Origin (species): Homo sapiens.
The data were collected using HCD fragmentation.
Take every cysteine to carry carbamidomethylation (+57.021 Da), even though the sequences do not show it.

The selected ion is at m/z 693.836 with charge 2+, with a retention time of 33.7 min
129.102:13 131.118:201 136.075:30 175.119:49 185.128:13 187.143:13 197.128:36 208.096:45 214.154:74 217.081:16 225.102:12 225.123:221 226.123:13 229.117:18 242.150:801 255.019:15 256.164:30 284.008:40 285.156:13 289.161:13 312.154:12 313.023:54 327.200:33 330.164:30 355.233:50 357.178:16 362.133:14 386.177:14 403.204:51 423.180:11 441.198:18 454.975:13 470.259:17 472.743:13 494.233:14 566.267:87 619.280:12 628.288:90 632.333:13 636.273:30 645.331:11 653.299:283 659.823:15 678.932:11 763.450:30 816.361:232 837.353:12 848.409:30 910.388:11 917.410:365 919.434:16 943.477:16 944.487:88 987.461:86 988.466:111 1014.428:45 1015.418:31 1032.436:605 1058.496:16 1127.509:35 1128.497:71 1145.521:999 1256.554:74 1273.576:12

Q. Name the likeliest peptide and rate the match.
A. IQIDTYSYNNR, secure

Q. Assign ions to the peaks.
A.
136.075  Y immonium
175.119  y1
214.154  a2
217.081  int. DT
225.123  b2-NH3
229.117  int. ID
242.150  b2
289.161  y2
312.154  int. IDT-H2O
330.164  int. IDT
355.233  b3
357.178  int. QID
386.177  y3-NH3
403.204  y3
470.259  b4
566.267  y4
628.288  y10-H2O 2+
636.273  y5-NH3
653.299  y5
816.361  y6
917.410  y7
1014.428  y8-H2O
1015.418  y8-NH3
1032.436  y8
1127.509  y9-H2O
1128.497  y9-NH3
1145.521  y9
1256.554  y10-NH3
1273.576  y10

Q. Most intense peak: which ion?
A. Ion: y9. m/z: 1145.521. Corresponds to the last 9 residues (IDTYSYNNR), charge 1+.